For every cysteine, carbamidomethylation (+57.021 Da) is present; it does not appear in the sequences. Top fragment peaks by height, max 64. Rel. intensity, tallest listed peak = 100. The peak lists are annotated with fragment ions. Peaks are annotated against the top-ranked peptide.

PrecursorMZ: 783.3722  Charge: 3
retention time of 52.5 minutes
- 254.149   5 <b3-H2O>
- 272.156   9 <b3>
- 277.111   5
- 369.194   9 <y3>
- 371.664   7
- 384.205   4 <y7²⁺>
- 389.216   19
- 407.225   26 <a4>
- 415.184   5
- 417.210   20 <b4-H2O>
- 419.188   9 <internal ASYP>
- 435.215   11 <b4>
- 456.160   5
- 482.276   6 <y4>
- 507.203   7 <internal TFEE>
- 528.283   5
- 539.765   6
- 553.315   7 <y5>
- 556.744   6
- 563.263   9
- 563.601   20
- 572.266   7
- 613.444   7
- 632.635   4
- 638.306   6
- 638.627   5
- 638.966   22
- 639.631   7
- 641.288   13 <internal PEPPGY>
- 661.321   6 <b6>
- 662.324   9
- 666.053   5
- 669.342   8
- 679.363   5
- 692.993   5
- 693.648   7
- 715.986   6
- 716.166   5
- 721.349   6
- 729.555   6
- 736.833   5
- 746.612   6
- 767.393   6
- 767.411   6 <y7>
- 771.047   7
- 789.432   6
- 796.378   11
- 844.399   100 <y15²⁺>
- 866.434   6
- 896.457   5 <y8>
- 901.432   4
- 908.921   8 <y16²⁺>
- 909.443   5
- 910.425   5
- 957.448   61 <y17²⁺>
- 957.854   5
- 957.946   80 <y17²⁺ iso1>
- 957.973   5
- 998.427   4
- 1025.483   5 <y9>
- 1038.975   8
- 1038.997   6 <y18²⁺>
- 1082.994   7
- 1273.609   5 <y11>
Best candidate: LASYPEPPGYTFEEVDALGHR
P(correct): 99%
PTMs: none; Molecular formula: C107H154N26O34; Mass error: -7.4 ppm; Explained intensity: 58%; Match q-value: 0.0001; Order not fixed by the main ion series: L1-S3, P7-Y10, T11-F12, V15-D16, G19-R21

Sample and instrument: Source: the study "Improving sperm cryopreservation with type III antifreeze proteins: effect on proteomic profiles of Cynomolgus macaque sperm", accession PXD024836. The sample: organism: Macaca fascicularis; material: sperm. Proteins were cut into peptides with trypsin. Acquired on timsTOF Pro.